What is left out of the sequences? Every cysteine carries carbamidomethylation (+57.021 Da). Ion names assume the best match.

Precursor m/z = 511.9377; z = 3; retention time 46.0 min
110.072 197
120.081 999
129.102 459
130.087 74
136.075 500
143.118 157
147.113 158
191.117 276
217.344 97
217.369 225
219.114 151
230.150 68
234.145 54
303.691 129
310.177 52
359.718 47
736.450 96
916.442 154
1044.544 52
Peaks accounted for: 147.113 y1 +K; 310.177 y2 +Y; 916.442 y7; 1044.544 y8 +K; 219.114 b2 +FA; 129.102 y1-H2O; 130.087 y1-NH3; 191.117 a2; 230.150 int TK; 120.081 imm(F); 136.075 imm(Y)
Sequence: FAAVTKDIQYSYK
Probability correct: 90%
Chemical formula: C72H108N16O21; Calculated monoisotopic mass: 1532.7875 Da; Mass error: +2.5 ppm; Bonds covered: 5 of 12; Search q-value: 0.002; Precursor neutral mass: 1532.791 Da; Order taken from the database: F1-A2, A3-T5, D7-S11

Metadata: The sample analysed here came from Streptococcus mutans serotype C. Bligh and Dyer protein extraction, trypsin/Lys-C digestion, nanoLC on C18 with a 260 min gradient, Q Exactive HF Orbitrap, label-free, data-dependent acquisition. Digested with trypsin. Instrument = Q Exactive HF.